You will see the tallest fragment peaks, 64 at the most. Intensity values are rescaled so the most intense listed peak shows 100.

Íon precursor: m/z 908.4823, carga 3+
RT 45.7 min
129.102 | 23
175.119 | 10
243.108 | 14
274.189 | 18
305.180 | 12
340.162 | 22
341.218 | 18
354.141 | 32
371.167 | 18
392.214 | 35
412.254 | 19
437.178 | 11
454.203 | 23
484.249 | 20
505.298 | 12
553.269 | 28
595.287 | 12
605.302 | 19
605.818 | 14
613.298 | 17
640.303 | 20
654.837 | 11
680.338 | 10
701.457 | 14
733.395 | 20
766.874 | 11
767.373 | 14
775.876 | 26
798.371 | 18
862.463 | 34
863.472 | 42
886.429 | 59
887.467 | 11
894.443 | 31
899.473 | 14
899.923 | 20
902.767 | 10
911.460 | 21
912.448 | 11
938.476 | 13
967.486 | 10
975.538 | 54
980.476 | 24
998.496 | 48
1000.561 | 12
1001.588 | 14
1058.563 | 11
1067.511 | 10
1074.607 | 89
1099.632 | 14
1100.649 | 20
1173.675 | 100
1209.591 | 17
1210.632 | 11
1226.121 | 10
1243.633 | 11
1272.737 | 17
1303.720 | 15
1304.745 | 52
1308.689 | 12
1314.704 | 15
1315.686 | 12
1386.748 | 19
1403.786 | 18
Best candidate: QNQIEGQLSPNQNVVVIEDLISTGK
Chance of being right: 98%
Modifications: none | Formula: C116H195N33O42 | Backbone bonds with an ion: 17 of 24 | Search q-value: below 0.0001 | Protein match: Orotate phosphoribosyltransferase (pyrE, F0RAL1) | Species: Cellulophaga lytica | Precursor neutral mass: 2722.425 Da | Order not fixed by the main ion series: Q1-N2, G6-Q7, P10-N11, Q12-N13, D19-L20, T23-K25
Assignments:
| m/z | ion |
|---|---|
| 129.102 | y1-H2O+ |
| 243.108 | b2+ |
| 305.180 | y3+ |
| 340.162 | PNQ internal |
| 354.141 | b3-NH3+ |
| 371.167 | b3+ |
| 392.214 | y4+ |
| 412.254 | NVVV internal |
| 454.203 | PNQN internal |
| 484.249 | b4+ |
| 505.298 | y5+ |
| 595.287 | b5-H2O+ |
| 613.298 | b5+ |
| 733.395 | y7+ |
| 798.371 | b7+ |
| 862.463 | y8+ |
| 863.472 | y16++ |
| 894.443 | b8-NH3+ |
| 911.460 | b8+ |
| 975.538 | y9+ |
| 980.476 | b9-H2O+ |
| 998.496 | b9+ |
| 1074.607 | y10+ |
| 1173.675 | y11+ |
| 1209.591 | b11+ |
| 1272.737 | y12+ |

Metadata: The study covers Cellulophaga lytica and Pseudosulfitobacter pseudonitzschiae. Proteins were digested with trypsin. Note that the data were acquired on Orbitrap Exploris 480 with HCD fragmentation.